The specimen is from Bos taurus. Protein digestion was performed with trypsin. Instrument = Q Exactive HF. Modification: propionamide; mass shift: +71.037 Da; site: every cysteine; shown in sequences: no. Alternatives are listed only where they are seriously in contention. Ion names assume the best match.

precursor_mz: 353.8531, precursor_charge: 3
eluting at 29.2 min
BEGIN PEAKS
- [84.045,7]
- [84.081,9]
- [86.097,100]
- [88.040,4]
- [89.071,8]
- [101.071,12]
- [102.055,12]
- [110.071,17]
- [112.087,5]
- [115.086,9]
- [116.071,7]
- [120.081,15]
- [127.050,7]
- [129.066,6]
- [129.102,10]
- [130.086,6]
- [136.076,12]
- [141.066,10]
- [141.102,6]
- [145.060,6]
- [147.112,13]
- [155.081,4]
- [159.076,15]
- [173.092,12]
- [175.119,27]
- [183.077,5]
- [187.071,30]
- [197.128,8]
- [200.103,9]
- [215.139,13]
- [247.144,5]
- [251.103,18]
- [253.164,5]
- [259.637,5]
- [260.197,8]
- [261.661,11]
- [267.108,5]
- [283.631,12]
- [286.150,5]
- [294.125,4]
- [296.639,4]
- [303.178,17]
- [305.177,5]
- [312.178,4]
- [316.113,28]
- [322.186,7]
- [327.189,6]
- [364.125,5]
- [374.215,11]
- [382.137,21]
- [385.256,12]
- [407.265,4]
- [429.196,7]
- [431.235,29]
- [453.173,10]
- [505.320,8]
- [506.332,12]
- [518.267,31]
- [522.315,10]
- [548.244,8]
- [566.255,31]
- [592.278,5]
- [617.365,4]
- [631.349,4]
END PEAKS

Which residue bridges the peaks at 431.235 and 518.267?
The residue matching the gap of 87.032 is serine (S), residue mass 87.032.

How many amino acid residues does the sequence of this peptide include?
10 residues in total.

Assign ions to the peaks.
175.119 -> y1, 303.178 -> y2, 374.215 -> y3, 431.235 -> y4, 518.267 -> y5, 259.637 -> y5++, 631.349 -> y6, 187.071 -> b2, 316.113 -> b3, 429.196 -> b4, 286.150 -> y2-NH3, 159.076 -> a2, 127.050 -> internal-SG-H2O, 129.066 -> internal-GA, 145.060 -> internal-SG, 200.103 -> internal-AQ, 84.045 -> E-H2O immonium, 86.097 -> L/I immonium, 101.071 -> Q immonium, 102.055 -> E immonium, 112.087 -> R-NH3 immonium

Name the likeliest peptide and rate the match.
- GEEILSGAQR - 99%

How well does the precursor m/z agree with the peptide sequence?
The calculated m/z is 353.8525, so the error is +1.7 ppm.

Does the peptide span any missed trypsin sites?
Zero.

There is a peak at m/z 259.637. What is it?
At m/z 259.637 the ion is y5++, which denotes the last 5 residues (SGAQR), charge 2+.

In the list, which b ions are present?
b2, b3 and b4.